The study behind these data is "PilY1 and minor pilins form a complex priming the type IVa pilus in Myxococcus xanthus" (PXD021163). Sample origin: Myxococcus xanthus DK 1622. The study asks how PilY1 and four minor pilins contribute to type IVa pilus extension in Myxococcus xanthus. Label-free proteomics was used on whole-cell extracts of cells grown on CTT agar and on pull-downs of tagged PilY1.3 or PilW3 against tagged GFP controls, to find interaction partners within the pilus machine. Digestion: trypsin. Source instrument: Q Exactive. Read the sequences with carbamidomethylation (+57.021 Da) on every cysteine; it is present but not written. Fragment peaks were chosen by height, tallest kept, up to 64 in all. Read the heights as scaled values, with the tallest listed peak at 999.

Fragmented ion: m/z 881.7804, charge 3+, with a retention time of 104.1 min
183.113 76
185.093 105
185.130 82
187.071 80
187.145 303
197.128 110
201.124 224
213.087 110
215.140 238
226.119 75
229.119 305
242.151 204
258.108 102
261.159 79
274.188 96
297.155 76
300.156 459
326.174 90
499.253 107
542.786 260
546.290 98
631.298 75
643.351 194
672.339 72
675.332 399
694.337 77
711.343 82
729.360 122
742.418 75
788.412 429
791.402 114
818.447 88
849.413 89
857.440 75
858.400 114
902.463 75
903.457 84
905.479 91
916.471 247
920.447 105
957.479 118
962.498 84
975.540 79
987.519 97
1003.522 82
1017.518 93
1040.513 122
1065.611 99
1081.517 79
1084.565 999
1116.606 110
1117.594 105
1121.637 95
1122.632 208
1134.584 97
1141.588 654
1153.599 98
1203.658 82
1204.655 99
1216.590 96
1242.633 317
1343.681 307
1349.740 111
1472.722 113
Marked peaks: 546.290 y4 | 675.332 y5 +E | 788.412 y6 +I | 916.471 y7 +Q | 987.519 y8 +A | 1084.565 y9 +P | 542.786 y9(2+) | 1141.588 y10 +G | 1242.633 y11 +T | 1343.681 y12 +T | 672.339 y12(2+) | 1472.722 y13 +E | 242.151 b3 +AGL | 499.253 b6 +GEA | 729.360 b8 +MV | 858.400 b9 +E | 957.479 b10 +V | 711.343 b8-18 | 1040.513 b11-18 | 1153.599 b12-18 | 183.113 int(VT-18) | 187.071 int(GE) | 187.145 int(TL-28) | 197.128 int(TL-18) | 201.124 int(VT) | 215.140 int(TL) | 226.119 int(GPA) | 229.119 int(VE) | 258.108 int(GEA) | 297.155 int(PAQ) | 300.156 int(LGE)
Peptide: AGLGEAMVEVTLETTGPAQIEELER, probability 99%
Chemical formula: C112H187N29O42S | Calculated mass: 2642.3109 Da | Bond coverage: 15 of 24 | Protein match: Threonine dehydratase (ilvA, Q1D012) | Organism: Myxococcus xanthus